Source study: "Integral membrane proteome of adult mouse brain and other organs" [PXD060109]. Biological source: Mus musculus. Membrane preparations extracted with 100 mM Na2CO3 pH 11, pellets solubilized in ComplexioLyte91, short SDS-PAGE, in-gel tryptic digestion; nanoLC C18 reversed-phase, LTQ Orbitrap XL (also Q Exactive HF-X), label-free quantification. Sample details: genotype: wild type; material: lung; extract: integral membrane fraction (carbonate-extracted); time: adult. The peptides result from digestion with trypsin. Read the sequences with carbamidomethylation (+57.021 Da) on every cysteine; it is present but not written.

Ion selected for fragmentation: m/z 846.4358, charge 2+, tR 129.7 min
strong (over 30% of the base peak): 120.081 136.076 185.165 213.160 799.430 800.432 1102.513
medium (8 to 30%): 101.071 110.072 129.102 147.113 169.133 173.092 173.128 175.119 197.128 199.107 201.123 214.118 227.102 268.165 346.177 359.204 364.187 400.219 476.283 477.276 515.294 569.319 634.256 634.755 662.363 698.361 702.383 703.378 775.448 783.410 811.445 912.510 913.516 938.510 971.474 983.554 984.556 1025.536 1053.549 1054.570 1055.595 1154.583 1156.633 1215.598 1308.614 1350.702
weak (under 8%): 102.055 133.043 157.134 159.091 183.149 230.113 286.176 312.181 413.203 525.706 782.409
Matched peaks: 102.055 = immonium E; 110.072 = immonium H; 133.043 = immonium C(cam); 136.076 = immonium Y; 173.128 = a2; 175.119 = y1; 201.123 = b2; 312.181 = y2; 346.177 = b3-H2O; 364.187 = b3; 477.276 = b4; 569.319 = y5; 698.361 = y6; 703.378 = b6-H2O; 811.445 = y7; 971.474 = y8; 1102.513 = y9; 1215.598 = y10
Rank 1: LSYLLMCLESAVHR
Confidence in the match: 0.99
PTMs: only the fixed ones; Theoretical neutral mass: 1690.8535 Da; Explained intensity: 28%; Bond coverage: 10 of 13; Neutral mass: 1690.857 Da
Looks chimeric with: LVEPVTDYLFGVPSR, charge 2, m/z 846.45; its peaks: 213.160 = b2; 359.204 = y3; 515.294 = y5; 662.363 = y6; 775.448 = y7; 938.510 = y8; 1154.583 = y10; 1350.702 = y12